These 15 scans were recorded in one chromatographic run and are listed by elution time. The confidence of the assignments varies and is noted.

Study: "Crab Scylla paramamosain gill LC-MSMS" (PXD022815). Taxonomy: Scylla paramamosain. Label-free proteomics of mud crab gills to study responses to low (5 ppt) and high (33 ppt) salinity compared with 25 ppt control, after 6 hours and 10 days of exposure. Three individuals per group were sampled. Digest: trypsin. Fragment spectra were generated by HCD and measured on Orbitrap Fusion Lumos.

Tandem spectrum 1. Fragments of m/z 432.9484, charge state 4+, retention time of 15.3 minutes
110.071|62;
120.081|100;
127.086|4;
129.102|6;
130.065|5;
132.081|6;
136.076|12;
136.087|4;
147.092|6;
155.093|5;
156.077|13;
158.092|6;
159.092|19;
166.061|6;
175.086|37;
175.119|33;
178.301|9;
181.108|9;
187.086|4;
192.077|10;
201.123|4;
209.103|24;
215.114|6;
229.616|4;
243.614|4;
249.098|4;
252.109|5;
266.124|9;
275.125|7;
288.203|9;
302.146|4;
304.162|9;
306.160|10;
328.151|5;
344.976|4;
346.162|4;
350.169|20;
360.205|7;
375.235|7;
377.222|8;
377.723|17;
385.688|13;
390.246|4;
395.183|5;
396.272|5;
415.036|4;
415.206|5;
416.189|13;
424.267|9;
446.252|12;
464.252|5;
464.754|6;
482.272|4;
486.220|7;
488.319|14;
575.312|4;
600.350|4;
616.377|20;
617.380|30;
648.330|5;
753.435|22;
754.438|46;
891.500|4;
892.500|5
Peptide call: HNPHVNALPDGYEEH
Certainty: 0.35
Runners-up: something unlisted, 0.65
Neutral mass: 1727.764 Da
Peak assignments: y1 (156.077), b2 (252.109), b3 2+ (175.086), b4 (486.220), b4 2+ (243.614), b6 2+ (350.169), b7 2+ (385.688), Imm-H (110.071), Imm-Y (136.076)

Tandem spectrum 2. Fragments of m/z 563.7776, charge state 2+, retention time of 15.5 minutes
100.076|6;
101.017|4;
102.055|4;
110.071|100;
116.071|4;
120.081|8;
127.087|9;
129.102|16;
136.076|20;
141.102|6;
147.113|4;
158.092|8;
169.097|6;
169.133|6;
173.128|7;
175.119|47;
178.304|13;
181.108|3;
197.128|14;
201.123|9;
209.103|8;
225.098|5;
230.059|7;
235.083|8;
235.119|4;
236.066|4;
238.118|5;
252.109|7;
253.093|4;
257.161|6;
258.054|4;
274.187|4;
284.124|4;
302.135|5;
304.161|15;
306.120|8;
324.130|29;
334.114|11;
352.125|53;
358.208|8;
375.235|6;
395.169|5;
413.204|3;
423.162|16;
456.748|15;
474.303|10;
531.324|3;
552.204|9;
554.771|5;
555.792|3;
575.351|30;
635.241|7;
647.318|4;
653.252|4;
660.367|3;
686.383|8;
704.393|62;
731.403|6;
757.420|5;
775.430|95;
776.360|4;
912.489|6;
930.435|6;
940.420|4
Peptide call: [Formyl]-ADHAETVTVR
Certainty: 0.90
Calculated mass: 1125.5415 Da
Bond coverage: 8 of 9
Neutral mass: 1125.541 Da
Peak assignments: y1 (175.119), y2 (274.187), y3 (375.235), y4 (474.303), y5 (575.351), y6 (704.393), y7 (775.430), y8 (912.489), y8 2+ (456.748), b3 (352.125), b4 (423.162), b5 (552.204), b6 (653.252), y1-NH3 (158.092), y2-NH3 (257.161), y3-NH3 (358.208), y6-H2O (686.383), y7-H2O (757.420), b3-H2O (334.114), b6-H2O (635.241), a3 (324.130), a4 (395.169), p-H2O 2+ (554.771), TV-CO internal (173.128), HA-CO internal (181.108), TV internal (201.123), HA internal (209.103), DH-CO internal (225.098), DH internal (253.093), AET-H2O internal (284.124), AET internal (302.135), Imm-E (102.055), Imm-H (110.071)

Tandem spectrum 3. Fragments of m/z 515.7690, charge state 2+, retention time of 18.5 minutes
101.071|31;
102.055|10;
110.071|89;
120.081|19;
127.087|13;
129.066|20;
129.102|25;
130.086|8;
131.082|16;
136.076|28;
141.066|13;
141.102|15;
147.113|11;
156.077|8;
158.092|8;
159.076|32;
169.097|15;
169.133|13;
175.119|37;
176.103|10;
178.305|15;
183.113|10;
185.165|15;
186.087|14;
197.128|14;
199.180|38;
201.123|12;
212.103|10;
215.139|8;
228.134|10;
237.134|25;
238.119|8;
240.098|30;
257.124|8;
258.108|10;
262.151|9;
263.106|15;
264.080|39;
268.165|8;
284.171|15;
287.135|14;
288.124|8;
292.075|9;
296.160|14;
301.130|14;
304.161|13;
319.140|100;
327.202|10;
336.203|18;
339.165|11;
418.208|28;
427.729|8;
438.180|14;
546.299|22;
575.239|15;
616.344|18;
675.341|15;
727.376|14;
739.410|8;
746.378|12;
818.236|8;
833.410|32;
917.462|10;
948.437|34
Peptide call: TGQQVVVHY
Certainty: 0.98
Calculated mass: 1029.5243 Da
Bond coverage: 5 of 8
Neutral mass: 1029.523 Da
Peak assignments: y2 (319.140), y3 (418.208), y5 (616.344), b2 (159.076), b3 (287.135), y2-H2O (301.130), y6-NH3 (727.376), b2-H2O (141.066), a2 (131.082), QVV internal (327.202), VVH internal (336.203), Imm-Q (101.071), Imm-H (110.071), Imm-Y (136.076)

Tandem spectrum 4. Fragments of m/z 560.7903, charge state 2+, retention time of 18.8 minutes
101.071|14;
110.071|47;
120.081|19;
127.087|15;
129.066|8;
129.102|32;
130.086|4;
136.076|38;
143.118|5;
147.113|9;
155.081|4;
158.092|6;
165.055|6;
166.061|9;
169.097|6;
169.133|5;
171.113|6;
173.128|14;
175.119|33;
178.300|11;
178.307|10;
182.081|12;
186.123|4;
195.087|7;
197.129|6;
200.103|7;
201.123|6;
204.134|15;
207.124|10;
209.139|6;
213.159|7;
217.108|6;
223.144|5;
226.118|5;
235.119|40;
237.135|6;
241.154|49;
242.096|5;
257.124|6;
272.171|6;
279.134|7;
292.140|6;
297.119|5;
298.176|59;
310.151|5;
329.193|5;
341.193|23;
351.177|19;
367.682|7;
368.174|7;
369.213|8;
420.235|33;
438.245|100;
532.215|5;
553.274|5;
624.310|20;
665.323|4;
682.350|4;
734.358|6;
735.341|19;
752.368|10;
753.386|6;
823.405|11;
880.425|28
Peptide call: [Formyl]-VLGAQADPHGK
Certainty: 0.90
Calculated mass: 1119.5673 Da
Bond coverage: 9 of 10
Neutral mass: 1119.566 Da
Peak assignments: y1 (147.113), y2 (204.134), y3 (341.193), y4 (438.245), y5 (553.274), y6 (624.310), y7 (752.368), y8 (823.405), y9 (880.425), b2 (241.154), b3 (298.176), b4 (369.213), y1-H2O (129.102), y1-NH3 (130.086), y2-H2O (186.123), y4-H2O (420.235), y7-H2O (734.358), y7-NH3 (735.341), y7-H2O 2+ (367.682), y7-NH3 2+ (368.174), b2-H2O (223.144), b7-H2O (665.323), a2 (213.159), GA internal (129.066), LG-CO internal (143.118), LG internal (171.113), HG internal (195.087), AQ internal (200.103), PH-CO internal (207.124), PH internal (235.119), GAQ internal (257.124), PHG internal (292.140), Imm-Q (101.071), Imm-H (110.071)

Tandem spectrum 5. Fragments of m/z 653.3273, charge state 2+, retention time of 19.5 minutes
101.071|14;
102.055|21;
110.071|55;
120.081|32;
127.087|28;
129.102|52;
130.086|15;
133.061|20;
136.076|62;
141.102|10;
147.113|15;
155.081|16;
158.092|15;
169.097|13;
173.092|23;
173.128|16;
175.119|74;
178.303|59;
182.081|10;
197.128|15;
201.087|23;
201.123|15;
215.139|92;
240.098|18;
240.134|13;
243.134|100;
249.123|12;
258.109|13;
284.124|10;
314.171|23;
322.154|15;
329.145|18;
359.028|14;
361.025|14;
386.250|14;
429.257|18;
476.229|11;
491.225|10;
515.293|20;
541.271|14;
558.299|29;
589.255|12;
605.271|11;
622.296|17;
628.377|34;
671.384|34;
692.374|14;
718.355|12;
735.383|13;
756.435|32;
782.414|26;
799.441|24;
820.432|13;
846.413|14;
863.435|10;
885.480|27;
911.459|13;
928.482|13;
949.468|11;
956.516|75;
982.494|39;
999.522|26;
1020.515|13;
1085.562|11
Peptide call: LEAEQLEK[Carbamyl]M[Oxidation]R
Certainty: 0.90
Calculated mass: 1304.6395 Da
Bond coverage: 7 of 9
Neutral mass: 1304.640 Da
Peak assignments: y1 (175.119), y2 (322.154), y4 (622.296), y5 (735.383), y6 (863.435), b2 (243.134), b3 (314.171), y1-NH3 (158.092), y3-CH4SO (429.257), y3-NH3 (476.229), y4-CH4SO (558.299), y4-NH3 (605.271), y5-CH4SO (671.384), y5-NH3 (718.355), y6-CH4SO (799.441), y6-NH3 (846.413), y7-CH4SO (928.482), y8-CH4SO (999.522), a2 (215.139), AEQ internal (329.145), Imm-Q (101.071), Imm-E (102.055)

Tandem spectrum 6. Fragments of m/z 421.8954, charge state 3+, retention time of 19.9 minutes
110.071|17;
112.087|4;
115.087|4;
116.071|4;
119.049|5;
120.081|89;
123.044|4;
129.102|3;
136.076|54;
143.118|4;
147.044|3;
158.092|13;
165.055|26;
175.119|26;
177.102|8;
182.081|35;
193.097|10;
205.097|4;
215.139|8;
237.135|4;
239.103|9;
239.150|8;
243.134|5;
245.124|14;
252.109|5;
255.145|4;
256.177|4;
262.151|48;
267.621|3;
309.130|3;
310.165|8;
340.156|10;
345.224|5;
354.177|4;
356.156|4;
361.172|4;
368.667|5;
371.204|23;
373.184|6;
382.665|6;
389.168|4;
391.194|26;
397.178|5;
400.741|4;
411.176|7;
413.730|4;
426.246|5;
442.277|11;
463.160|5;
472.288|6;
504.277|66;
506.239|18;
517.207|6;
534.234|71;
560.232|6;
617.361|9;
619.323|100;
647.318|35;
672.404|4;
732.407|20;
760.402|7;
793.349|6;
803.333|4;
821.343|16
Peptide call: VRDM[Dioxidation]LILESR
Certainty: 0.90
Calculated mass: 1262.6653 Da
Bond coverage: 8 of 9
Neutral mass: 1262.664 Da
Peak assignments: y1 (175.119), y2 (262.151), y3 (391.194), y4 (504.277), y5 (617.361), b2 (256.177), b3 (371.204), b4 (534.234), b4 2+ (267.621), b5 (647.318), b6 (760.402), y1-NH3 (158.092), y2-NH3 (245.124), y3-H2O (373.184), b2-NH3 (239.150), b2-NH3 2+ (120.081), b3-NH3 (354.177), b3-H2O 2+ (177.102), b4-NH3 (517.207), a4 (506.239), a5 (619.323), a6 (732.407), LE-CO internal (215.139), LE internal (243.134), Imm-R-NH3 (112.087)

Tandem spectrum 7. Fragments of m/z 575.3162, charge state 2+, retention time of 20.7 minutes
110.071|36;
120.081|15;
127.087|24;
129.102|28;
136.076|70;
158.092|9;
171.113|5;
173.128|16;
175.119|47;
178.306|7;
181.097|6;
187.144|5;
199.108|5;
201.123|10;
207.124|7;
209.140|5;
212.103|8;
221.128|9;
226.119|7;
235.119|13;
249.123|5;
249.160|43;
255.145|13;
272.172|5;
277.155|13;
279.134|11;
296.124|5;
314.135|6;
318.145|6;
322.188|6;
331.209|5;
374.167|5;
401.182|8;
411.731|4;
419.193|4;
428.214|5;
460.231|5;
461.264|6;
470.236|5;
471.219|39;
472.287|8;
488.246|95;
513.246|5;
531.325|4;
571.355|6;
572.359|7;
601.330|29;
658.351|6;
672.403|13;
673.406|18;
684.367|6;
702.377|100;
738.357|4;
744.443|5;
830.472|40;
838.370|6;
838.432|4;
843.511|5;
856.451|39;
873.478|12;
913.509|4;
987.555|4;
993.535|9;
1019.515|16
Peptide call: IYK[Carbamyl]TIPSER
Certainty: 0.90
Calculated mass: 1148.6190 Da
Bond coverage: 5 of 8
Neutral mass: 1148.618 Da
Peak assignments: y1 (175.119), y4 (488.246), y5 (601.330), y6 (702.377), y7 (873.478), b2 (277.155), y1-NH3 (158.092), y3-NH3 (374.167), y4-H2O (470.236), y4-NH3 (471.219), y6-H2O (684.367), y7-NH3 (856.451), y8-NH3 (1019.515), a2 (249.160), PSE-H2O internal (296.124), PSE internal (314.135), Imm-Y (136.076)

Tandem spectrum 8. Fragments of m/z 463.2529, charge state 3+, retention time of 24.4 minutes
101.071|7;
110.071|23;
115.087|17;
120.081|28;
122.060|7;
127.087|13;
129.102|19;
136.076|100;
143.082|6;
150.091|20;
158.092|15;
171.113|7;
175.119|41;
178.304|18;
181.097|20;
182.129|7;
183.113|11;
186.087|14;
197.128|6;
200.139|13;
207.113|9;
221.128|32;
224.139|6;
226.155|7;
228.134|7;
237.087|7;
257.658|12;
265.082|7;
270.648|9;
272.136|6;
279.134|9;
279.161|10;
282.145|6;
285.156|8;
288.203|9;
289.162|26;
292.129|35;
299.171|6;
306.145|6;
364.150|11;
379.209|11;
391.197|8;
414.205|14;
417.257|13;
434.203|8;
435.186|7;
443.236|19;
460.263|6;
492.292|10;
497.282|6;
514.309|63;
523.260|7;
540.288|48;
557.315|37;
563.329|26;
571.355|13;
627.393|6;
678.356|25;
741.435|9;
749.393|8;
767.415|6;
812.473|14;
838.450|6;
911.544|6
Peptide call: unidentified
Neutral mass: 1386.737 Da

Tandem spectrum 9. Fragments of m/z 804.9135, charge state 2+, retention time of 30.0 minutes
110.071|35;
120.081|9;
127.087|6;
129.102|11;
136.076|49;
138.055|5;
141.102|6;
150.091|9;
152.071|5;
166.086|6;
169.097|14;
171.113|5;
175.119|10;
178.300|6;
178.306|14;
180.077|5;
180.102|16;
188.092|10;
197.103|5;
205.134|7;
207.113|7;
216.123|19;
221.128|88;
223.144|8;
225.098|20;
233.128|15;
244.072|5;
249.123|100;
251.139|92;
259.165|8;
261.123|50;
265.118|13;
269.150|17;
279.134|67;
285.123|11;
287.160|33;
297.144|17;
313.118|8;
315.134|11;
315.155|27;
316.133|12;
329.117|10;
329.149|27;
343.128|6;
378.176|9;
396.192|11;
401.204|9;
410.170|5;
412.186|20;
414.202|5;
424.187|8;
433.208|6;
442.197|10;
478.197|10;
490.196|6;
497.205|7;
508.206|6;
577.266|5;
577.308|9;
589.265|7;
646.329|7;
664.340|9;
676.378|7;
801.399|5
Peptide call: HSPLTQHVVLPAM[Oxidation]Y
Certainty: 0.45
Runners-up: something unlisted, 0.55
Neutral mass: 1607.812 Da
Peak assignments: y2 (329.117), y4 (497.205), b2 (225.098), b6 (664.340), b7 (801.399), b7 2+ (401.204), y2-CH4SO (265.118), y4-CH4SO (433.208), b6-H2O (646.329), a2 (197.103), Imm-H (110.071), Imm-Y (136.076)

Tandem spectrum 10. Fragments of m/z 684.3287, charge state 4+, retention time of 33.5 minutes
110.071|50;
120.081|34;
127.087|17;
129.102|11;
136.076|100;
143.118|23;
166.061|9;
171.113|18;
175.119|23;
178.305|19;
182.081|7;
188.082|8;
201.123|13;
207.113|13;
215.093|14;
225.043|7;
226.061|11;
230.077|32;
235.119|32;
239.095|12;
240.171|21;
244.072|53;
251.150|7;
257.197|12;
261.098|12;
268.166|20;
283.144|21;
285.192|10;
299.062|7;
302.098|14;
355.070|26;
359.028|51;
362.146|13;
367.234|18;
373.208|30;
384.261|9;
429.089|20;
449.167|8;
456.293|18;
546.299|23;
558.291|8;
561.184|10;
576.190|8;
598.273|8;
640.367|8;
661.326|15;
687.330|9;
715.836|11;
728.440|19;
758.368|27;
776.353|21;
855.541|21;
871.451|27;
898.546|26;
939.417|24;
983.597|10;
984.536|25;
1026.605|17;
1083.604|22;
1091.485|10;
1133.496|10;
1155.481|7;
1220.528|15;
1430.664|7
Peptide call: PHLEQLSHTFNPLSGHYDDGGVSAR
Certainty: 0.90
Calculated mass: 2733.2895 Da
Bond coverage: 9 of 24
Neutral mass: 2733.286 Da
Peak assignments: y1 (175.119), y6 (546.299), y7 (661.326), y8 (776.353), y9 (939.417), y11 (1133.496), y12 (1220.528), y14 (1430.664), y14 2+ (715.836), b2 (235.119), DGG internal (230.077), Imm-H (110.071), Imm-F (120.081), Imm-Y (136.076)

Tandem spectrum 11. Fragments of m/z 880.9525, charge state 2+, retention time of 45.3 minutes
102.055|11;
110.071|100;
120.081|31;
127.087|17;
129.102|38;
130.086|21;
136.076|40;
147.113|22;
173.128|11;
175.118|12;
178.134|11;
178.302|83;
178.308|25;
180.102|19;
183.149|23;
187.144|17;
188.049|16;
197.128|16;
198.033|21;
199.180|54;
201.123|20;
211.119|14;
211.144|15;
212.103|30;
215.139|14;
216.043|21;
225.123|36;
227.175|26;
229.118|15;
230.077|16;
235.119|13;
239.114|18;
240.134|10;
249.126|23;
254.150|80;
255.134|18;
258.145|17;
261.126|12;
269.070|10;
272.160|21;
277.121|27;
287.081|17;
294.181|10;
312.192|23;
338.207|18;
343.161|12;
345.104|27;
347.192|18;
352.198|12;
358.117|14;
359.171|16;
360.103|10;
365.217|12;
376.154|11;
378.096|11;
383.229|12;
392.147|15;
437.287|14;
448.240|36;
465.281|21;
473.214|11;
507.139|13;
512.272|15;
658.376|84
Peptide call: ASLILM[Oxidation]DDEVPITAEK
Certainty: 0.80
Runners-up: something unlisted, 0.20
Neutral mass: 1759.890 Da
Peak assignments: y1 (147.113), y3 (347.192), y4 (448.240), y6 (658.376), b3 (272.160), y1-H2O (129.102), y1-NH3 (130.086), y2-H2O (258.145), b3-H2O (254.150), PIT-H2O internal (294.181), PIT internal (312.192), DDE internal (360.103), LM[Oxidation]D internal (376.154), M[Oxidation]DD internal (378.096), PITA internal (383.229), M[Oxidation]DDE internal (507.139), PITAE internal (512.272), Imm-E (102.055)

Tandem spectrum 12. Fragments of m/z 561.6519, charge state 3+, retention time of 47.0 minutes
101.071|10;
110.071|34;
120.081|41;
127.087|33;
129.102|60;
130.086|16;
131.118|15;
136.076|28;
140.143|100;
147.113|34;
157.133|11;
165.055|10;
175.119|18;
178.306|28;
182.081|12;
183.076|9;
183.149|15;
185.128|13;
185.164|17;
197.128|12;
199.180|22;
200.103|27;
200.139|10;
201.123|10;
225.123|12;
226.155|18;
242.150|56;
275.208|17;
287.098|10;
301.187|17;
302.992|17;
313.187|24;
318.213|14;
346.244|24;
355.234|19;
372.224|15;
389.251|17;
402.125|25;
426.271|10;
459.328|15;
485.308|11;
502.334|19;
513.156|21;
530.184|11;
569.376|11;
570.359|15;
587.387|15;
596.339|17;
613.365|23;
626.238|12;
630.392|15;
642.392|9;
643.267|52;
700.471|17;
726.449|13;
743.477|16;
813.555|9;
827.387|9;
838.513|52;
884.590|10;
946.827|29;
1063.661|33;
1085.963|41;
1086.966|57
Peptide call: IQDGNDIALIQLAK[Carbamyl]K
Certainty: 0.85
Runners-up: something unlisted, 0.15
Calculated mass: 1681.9363 Da
Bond coverage: 9 of 14
Neutral mass: 1681.934 Da
Peak assignments: y1 (147.113), y2 (318.213), y3 (389.251), y4 (502.334), y5 (630.392), y6 (743.477), b2 (242.150), b6 (643.267), b8 (827.387), y1-H2O (129.102), y1-NH3 (130.086), y2-NH3 (301.187), y3-NH3 (372.224), y4-NH3 (485.308), y5-NH3 (613.365), y6-NH3 (726.449), b2-NH3 (225.123), b6-NH3 (626.238), DGN internal (287.098), QLA internal (313.187), LIQ internal (355.234), DGND internal (402.125), ALIQ internal (426.271), Imm-Q (101.071)

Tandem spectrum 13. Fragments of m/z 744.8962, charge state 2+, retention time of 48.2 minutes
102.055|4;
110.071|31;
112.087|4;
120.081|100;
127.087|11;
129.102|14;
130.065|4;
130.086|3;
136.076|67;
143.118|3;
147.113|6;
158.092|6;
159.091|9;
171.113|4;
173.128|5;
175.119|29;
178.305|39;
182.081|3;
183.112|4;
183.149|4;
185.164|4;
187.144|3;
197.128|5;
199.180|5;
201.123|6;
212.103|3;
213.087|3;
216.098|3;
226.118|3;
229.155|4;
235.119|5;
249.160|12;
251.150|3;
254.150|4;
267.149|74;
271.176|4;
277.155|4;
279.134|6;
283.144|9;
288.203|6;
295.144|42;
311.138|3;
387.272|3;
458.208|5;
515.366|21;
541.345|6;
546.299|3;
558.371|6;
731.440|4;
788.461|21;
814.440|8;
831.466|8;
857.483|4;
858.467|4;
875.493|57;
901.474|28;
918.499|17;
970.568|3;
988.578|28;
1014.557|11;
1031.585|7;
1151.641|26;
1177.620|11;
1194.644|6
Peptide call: unknown
Neutral mass: 1487.778 Da

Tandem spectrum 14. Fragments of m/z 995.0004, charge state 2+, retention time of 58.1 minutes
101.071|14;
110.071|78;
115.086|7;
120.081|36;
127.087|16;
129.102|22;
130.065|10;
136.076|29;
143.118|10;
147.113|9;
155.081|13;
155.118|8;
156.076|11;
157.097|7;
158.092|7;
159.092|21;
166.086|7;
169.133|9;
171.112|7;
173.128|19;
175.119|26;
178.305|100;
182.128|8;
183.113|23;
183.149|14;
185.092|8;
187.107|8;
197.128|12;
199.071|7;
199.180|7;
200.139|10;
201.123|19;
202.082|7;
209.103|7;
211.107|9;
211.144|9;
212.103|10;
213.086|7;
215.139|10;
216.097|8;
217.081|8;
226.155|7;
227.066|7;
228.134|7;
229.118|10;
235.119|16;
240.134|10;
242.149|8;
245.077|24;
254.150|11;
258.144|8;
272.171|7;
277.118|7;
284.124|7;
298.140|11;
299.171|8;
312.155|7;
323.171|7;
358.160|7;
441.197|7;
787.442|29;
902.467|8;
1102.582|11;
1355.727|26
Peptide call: EDLEFPGVSIDSIALNNR
Certainty: 0.90
Calculated mass: 1987.9851 Da
Bond coverage: 7 of 17
Neutral mass: 1987.986 Da
Peak assignments: y1 (175.119), y7 (787.442), y8 (902.467), y10 (1102.582), y13 (1355.727), b2 (245.077), b3 (358.160), y1-NH3 (158.092), b2-H2O (227.066), a2 (217.081), PGV internal (254.150), ALN internal (299.171), Imm-F (120.081)

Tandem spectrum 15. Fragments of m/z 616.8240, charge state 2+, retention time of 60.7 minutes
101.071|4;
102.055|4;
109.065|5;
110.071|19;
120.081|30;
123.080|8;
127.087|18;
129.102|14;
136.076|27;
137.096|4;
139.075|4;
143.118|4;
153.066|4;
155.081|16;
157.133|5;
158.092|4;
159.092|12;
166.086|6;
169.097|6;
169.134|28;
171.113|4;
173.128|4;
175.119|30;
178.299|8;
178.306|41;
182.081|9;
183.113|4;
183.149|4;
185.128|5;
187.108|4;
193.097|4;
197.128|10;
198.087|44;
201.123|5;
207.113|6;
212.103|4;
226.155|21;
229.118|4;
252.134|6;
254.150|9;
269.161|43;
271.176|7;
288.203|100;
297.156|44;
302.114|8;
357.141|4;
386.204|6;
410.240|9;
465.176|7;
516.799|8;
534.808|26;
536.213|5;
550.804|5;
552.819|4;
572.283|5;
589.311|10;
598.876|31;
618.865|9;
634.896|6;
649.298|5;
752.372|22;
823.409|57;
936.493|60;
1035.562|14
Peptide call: [Carbamyl]-GPVLAYWDIR
Certainty: 0.85
Runners-up: something unlisted, 0.15
Calculated mass: 1231.6350 Da
Bond coverage: 7 of 9
Neutral mass: 1231.633 Da
Peak assignments: y1 (175.119), y2 (288.203), y4 (589.311), y5 (752.372), y6 (823.409), y7 (936.493), y8 (1035.562), b2 (198.087), b3 (297.156), b4 (410.240), y1-NH3 (158.092), y2-NH3 (271.176), y3-NH3 (386.204), y4-NH3 (572.283), a3 (269.161), LA-CO internal (157.133), PV-CO internal (169.134), LA internal (185.128), PV internal (197.128), DI-CO internal (201.123), DI internal (229.118), WD internal (302.114), YWD internal (465.176), AYWD internal (536.213), Imm-Y (136.076), Imm-W (159.092)